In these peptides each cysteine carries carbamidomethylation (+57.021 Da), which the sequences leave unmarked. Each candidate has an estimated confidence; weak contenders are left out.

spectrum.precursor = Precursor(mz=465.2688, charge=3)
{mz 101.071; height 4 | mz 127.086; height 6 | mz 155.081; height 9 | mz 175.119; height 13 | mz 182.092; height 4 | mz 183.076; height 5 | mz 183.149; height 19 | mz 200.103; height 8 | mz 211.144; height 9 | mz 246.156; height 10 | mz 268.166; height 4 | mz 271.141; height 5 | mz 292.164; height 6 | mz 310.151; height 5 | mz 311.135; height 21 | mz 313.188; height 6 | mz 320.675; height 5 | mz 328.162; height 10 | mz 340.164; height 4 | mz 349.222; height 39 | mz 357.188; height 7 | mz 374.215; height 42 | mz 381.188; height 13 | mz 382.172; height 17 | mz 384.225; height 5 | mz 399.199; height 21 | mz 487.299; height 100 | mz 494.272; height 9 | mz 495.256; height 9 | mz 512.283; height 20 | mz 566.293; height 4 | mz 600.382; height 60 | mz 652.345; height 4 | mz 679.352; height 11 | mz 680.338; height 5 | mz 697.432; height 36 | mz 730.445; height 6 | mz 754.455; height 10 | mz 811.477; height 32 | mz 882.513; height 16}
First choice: QAQALAGGPLIQAR, probability 99%
Calculated monoisotopic mass: 1392.7837 Da | Cleavages seen: 12 of 13
Explained peaks: 175.119: y1; 246.156: y2; 374.215: y3; 487.299: y4; 600.382: y5; 697.432: y6; 349.222: y6(2+); 754.455: y7; 811.477: y8; 882.513: y9; 200.103: b2; 328.162: b3; 399.199: b4; 512.283: b5; 357.188: y3-NH3; 182.092: b2-H2O; 183.076: b2-NH3; 310.151: b3-H2O; 311.135: b3-NH3; 381.188: b4-H2O; 382.172: b4-NH3; 494.272: b5-H2O; 495.256: b5-NH3; 566.293: b6-NH3; 679.352: b8-H2O; 680.338: b8-NH3; 101.071: a1; 127.086: internal-GP-CO; 155.081: internal-GP; 183.149: internal-PL-CO; 211.144: internal-PL; 268.166: internal-GPL; 271.141: internal-AQA; 313.188: internal-QAL; 384.225: internal-AQAL

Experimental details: The sample comes from Lathyrus oleraceus. The study asks how lipids move from the chloroplast envelope to the thylakoid membrane, testing for direct membrane contacts. Pea chloroplast membranes were split into inner envelope and thylakoid fractions and then separated on continuous sucrose gradients. Serial gradient fractions were profiled by proteomics to find proteins enriched in an intermediate-density membrane population. Sample conditions: material: chloroplast membrane fraction; extract: sucrose gradient membrane fraction, in-gel tryptic digest. Digestion: trypsin. Spectrometer: Orbitrap Eclipse.